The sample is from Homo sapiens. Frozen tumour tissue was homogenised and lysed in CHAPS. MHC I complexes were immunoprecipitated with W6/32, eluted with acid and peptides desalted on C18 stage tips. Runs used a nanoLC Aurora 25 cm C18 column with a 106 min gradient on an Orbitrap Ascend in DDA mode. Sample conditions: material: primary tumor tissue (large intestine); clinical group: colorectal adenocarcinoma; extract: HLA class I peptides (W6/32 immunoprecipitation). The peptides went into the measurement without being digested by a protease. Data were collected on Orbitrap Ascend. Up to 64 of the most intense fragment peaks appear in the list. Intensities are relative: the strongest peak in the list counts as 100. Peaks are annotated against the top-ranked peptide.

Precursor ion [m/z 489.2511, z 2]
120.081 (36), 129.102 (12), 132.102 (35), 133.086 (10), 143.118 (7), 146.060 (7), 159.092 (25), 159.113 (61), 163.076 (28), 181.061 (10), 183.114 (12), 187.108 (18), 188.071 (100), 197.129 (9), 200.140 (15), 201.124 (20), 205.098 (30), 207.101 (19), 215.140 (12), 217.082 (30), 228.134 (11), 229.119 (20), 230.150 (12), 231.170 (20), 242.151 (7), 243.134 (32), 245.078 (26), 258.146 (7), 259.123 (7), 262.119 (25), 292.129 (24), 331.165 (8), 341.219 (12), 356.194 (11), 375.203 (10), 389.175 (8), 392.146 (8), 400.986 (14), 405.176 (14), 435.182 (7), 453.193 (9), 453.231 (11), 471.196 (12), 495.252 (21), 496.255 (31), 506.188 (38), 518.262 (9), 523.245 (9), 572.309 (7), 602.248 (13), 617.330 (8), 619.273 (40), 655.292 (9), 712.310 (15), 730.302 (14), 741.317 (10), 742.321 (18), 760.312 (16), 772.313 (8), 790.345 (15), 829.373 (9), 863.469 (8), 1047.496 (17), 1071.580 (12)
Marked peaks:
y1 132.102
y2 231.170
b2 245.078
b3 392.146
b4 506.188
b5 619.273
y3-H2O 341.219
b5-NH3 602.248
b6-NH3 730.302
b7-NH3 829.373
a2 217.082
internal NIQ 356.194
internal FNI 375.203
imm. F 120.081
Peptide call: DEFNIQVL
How sure: very strong
Modified residues: none
Elemental formula: C44H68N10O15
Theoretical neutral mass: 976.4866 Da
Cleavages seen: 6 of 7
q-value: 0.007
Organism: Homo sapiens